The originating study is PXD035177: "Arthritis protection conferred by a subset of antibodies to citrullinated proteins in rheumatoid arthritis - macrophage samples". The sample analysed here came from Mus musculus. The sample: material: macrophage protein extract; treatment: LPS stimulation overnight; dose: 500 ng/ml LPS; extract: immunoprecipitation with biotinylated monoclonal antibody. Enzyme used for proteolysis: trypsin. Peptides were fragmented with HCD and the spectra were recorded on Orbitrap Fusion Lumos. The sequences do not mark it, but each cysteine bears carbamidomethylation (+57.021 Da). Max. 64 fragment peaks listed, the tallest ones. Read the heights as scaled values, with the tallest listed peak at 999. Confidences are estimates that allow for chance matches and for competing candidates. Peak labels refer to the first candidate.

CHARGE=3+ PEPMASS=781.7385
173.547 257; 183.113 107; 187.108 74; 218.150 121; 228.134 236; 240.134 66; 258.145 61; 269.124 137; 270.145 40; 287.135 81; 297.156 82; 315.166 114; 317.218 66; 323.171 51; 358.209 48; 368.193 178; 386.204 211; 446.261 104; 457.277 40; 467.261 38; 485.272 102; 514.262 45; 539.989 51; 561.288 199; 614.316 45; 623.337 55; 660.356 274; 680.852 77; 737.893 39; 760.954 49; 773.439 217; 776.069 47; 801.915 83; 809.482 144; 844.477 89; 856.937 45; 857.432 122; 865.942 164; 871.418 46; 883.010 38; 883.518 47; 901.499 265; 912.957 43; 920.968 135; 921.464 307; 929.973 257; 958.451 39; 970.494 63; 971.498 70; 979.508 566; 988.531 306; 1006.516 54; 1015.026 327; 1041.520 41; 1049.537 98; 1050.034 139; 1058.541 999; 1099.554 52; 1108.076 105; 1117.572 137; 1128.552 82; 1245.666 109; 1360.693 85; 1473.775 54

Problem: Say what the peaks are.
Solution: 218.150 = y2, 317.218 = y3, 446.261 = y4, 561.288 = y5, 660.356 = y6, 773.439 = y7, 844.477 = y8, 901.499 = y9, 988.531 = y10, 1117.572 = y11, 1245.666 = y12, 623.337 = y12++, 1360.693 = y13, 680.852 = y13++, 1473.775 = y14, 801.915 = y15++, 865.942 = y16++, 929.973 = y17++, 979.508 = y18++, 1015.026 = y19++, 1058.541 = y20++, 1108.076 = y21++, 228.134 = b3, 315.166 = b4, 386.204 = b5, 485.272 = b6, 971.498 = y10-NH3, 1099.554 = y11-H2O, 856.937 = y16-H2O++, 857.432 = y16-NH3++, 920.968 = y17-H2O++, 921.464 = y17-NH3++, 970.494 = y18-H2O++, 1006.516 = y19-NH3++, 1049.537 = y20-H2O++, 1050.034 = y20-NH3++, 297.156 = b4-H2O, 368.193 = b5-H2O, 467.261 = b6-H2O, 358.209 = a5, 457.277 = a6, 776.069 = p-NH3+++, 187.108 = VS internal, 240.134 = KE-H2O internal, 258.145 = KE internal

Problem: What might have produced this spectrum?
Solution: GAVSAVQQELDKESGALVDEVAK - very strong, 99%